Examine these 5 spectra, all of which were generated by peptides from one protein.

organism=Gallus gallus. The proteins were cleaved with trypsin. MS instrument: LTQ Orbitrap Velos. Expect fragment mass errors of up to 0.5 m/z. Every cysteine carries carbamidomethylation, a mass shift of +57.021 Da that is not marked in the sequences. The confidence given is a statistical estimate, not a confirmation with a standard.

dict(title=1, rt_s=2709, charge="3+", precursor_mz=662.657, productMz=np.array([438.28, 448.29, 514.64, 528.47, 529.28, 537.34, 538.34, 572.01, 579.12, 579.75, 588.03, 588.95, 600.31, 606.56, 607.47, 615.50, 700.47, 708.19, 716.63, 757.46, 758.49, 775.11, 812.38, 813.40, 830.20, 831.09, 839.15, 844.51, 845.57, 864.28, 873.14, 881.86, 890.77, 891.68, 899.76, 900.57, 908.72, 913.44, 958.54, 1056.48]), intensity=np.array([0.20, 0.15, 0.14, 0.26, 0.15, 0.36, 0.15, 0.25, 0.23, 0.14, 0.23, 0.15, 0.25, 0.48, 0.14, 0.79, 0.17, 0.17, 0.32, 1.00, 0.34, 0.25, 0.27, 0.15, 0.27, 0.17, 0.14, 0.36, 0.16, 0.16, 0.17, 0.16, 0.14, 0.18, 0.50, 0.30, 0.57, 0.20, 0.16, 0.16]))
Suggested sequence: GLAGREDLTDNSGYVGAYK
Estimated probability: 0.99
Peak identities:
y4: 438.28
b9-18^2+: 448.29
y5: 537.34
y5 isotope: 538.34
b11^2+: 572.01
y11^2+: 588.03
b12^2+: 615.50
y6: 700.47
b14-18^2+: 716.63
y7: 757.46
y7 isotope: 758.49
b15^2+: 775.11
b8: 812.38
b8 isotope: 813.40
b17^2+: 839.15
y8 or y15^2+: 844.51
y16^2+: 873.14
y17^2+: 908.72
b9: 913.44
y9: 958.54

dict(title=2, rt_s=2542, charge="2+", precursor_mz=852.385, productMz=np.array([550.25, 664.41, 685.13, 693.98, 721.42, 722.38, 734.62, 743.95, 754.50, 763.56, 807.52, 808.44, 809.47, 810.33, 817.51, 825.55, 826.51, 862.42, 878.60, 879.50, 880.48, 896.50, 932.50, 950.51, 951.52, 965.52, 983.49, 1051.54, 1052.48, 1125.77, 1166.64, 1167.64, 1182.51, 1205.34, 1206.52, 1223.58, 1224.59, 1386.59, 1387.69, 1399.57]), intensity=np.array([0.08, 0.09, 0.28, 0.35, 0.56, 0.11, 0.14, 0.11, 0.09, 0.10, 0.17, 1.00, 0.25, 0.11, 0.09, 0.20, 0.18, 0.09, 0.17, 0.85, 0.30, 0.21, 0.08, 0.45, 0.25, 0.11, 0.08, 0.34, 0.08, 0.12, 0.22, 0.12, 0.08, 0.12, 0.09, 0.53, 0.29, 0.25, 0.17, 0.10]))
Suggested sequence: FAVYGDTAASGNNMTGK
Estimated probability: 0.99
Peak identities:
y5: 550.25
y6: 664.41
y14^2+: 693.98
y7: 721.42
y7 isotope: 722.38
b7: 754.50
b8-18: 807.52
y8: 808.44
y8 isotope: 809.47
b8: 825.55
y9-17: 862.42
y9: 879.50
y9 isotope: 880.48
b9: 896.50
y10-18: 932.50
y10: 950.51
y10 isotope: 951.52
b10-18: 965.52
b10: 983.49
y11: 1051.54
y11 isotope: 1052.48
y12: 1166.64
y12 isotope: 1167.64
y13: 1223.58
y13 isotope: 1224.59
y14: 1386.59
y14 isotope: 1387.69
b14: 1399.57

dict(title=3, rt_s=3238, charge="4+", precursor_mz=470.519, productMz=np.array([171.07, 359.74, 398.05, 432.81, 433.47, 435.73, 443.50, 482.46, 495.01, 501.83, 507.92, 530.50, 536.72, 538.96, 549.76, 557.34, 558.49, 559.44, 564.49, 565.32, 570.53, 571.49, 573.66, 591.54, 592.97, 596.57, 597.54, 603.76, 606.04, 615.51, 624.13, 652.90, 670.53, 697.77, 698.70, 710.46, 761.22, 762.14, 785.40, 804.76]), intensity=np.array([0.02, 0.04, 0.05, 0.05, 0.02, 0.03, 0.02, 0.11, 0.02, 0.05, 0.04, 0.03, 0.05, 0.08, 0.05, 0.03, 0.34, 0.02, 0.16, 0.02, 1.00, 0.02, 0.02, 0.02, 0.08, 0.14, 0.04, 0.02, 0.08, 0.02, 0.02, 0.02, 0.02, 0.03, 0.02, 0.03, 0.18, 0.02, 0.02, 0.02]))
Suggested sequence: AVTSTDIDIVFNKVKTK
Estimated probability: 0.99
Peak identities:
b2: 171.07
y7^2+: 432.81
y8^2+: 482.46
y9^2+: 538.96
b6-18: 557.34
y15-18^3+: 564.49
y15^3+: 570.53
y10^2+: 596.57
y12^2+: 710.46
y13^2+: 761.22
b8-18: 785.40

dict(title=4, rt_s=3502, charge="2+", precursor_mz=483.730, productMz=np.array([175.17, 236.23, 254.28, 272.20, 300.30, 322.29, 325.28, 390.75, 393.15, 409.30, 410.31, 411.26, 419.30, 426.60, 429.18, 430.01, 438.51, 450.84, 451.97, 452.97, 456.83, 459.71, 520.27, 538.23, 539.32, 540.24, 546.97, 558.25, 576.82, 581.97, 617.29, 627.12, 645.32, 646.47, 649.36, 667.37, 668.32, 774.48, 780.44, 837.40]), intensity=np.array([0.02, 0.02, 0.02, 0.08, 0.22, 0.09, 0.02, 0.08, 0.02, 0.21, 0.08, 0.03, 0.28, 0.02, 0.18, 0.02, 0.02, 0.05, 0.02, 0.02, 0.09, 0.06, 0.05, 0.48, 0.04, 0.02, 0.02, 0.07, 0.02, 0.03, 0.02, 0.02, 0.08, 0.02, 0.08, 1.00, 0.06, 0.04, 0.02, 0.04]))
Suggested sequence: [Acetyl]-SGLEESFR
Estimated probability: 0.99
Peak identities:
y1: 175.17
a3: 272.20
b3: 300.30
y2: 322.29
y6^2+: 390.75
y3: 409.30
y3 isotope: 410.31
y7^2+: 419.30
b4: 429.18
b4 isotope: 430.01
y4-18: 520.27
y4: 538.23
y4 isotope: 539.32
b5: 558.25
b6: 645.32
b6 isotope: 646.47
y5-18: 649.36
y5: 667.37
y5 isotope: 668.32
b7-18: 774.48
y7: 837.40

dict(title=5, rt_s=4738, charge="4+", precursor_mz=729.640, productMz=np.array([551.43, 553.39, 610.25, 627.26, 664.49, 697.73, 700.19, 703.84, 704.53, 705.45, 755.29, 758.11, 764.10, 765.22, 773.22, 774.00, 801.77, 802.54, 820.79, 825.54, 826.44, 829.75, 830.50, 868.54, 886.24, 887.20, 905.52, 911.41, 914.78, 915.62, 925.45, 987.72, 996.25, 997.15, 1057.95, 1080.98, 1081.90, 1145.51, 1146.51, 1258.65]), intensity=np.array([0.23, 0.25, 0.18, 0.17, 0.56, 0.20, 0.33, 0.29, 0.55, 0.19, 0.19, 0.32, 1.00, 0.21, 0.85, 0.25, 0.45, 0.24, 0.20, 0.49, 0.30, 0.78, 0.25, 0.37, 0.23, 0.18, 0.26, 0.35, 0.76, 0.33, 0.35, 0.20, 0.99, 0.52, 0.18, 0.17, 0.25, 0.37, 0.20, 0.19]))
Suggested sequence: SPEEALQAVYGLIEGKEPSNVGTTKVAK
Estimated probability: 0.99
Peak identities:
y11^2+: 551.43
y16^3+: 553.39
y18^3+ or b6-17: 610.25
b6: 627.26
y19^3+: 664.49
y20^3+: 697.73
y7: 704.53
y7 isotope: 705.45
b7: 755.29
y22^3+ or y15-18^2+: 764.10
y15^2+: 773.22
y23^3+: 801.77
y24^3+: 825.54
y16^2+: 829.75
y25^3+: 868.54
y17^2+: 886.24
y26^3+: 911.41
y18^2+: 914.78
b9: 925.45
y19^2+: 996.25
y21^2+: 1080.98
b11 or y22^2+: 1145.51
b12: 1258.65

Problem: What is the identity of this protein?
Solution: Tubulin polymerization promoting protein family member 2 (TPPP2, A0A8V0YA00).

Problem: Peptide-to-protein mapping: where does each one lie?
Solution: SGLEESFR (2-9), FAVYGDTAASGNNMTGK (11-27), AVTSTDIDIVFNKVKTK (43-59), SPEEALQAVYGLIEGKEPSNVGTTKVAK (85-112), GLAGREDLTDNSGYVGAYK (141-159).

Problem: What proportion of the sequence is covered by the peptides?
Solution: In residues: 89 of 168, or 53%.